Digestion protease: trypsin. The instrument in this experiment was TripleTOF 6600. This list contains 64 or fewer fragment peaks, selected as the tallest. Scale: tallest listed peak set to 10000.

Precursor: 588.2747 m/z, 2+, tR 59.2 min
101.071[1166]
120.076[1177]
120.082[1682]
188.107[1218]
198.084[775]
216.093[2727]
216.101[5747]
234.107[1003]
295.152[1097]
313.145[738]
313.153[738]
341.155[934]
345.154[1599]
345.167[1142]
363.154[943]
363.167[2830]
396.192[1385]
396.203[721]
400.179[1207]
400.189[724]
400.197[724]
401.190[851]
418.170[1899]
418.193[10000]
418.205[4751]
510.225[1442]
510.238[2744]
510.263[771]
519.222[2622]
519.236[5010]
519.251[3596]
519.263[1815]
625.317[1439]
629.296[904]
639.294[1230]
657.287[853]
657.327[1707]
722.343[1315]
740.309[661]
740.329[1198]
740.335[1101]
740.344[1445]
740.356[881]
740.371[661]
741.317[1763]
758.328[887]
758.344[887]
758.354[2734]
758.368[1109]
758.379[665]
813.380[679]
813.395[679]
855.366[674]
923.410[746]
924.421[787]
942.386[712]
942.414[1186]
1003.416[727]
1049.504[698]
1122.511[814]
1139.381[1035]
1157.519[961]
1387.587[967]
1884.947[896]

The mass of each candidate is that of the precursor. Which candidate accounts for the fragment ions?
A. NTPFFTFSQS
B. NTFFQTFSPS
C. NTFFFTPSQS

Answer: C (NTFFFTPSQS). Counting the matched b and y ions gives 3 for A, 4 for B and 8 for C.

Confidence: very strong
Ion assignments:
y2	234.11
y4	418.19
y5	519.24
y7	813.38
b2	216.10
b3	363.17
b4	510.24
b6	758.35
y4-H2O	400.18
b2-H2O	198.08
b3-H2O	345.15
b5-H2O	639.29
b6-H2O	740.34
b6-NH3	741.32
b8-H2O	924.42
int(PSQ)	313.15
int(TFF)	396.19
imm. Q	101.07
imm. F	120.08